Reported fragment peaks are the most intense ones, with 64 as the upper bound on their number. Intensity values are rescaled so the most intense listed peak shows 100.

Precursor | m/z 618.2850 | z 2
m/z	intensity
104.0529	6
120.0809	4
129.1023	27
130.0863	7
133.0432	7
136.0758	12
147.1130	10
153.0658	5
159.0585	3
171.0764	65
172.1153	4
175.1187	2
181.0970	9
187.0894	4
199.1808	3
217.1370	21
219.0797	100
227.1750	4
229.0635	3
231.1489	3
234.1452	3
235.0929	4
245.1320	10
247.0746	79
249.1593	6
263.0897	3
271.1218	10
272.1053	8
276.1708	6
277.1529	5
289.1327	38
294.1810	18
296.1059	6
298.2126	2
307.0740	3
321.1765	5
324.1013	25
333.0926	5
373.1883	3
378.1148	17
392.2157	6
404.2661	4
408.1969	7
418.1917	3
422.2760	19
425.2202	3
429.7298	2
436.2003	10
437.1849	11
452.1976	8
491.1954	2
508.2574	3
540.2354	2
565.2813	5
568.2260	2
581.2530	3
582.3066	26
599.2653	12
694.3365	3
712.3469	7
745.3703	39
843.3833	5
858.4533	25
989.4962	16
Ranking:
  DMMLYC[+57.0215]KFK - 0.99
Mods: carbamidomethylation on C6
Chemical formula: C55H86N12O14S3
Error: +0.5 ppm
Bonds covered: 7 of 8
Order not fixed by the main ion series: D1-M2
Assignments:
- 219.08: a2
- 247.07: b2
- 745.37: y5
- 289.13: C[+57.0215]K internal
- 129.10: y1-H2O
- 582.31: y4
- 324.10: YC[+57.0215] internal
- 858.45: y6
- 217.14: ML-CO internal
- 422.28: y3
- 294.18: y2
- 378.11: b3
- 989.50: y7
- 599.27: YC[+57.0215]KF internal
- 136.08: immonium Y
- 437.18: LYC[+57.0215] internal
- 147.11: y1
- 245.13: ML internal
- 436.20: C[+57.0215]KF internal
- 452.20: YC[+57.0215]K internal
- 130.09: y1-NH3
- 133.04: immonium C(cam)
- 408.20: MLY internal
- 296.11: YC[+57.0215]-CO internal
- 276.17: y2-H2O
- 104.05: immonium M
- 277.15: y2-NH3
- 565.28: y4-NH3
- 235.09: MM-CO internal
- 120.08: immonium F
- 404.27: y3-H2O
- 373.19: y5^2
- 263.09: MM internal
- 229.06: b2-H2O
- 491.20: b4
- 568.23: MLYC[+57.0215] internal
- 429.73: y6^2

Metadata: Conditions of this sample: run type: standard. Fragmentation was done with HCD. Source: synthetic peptides.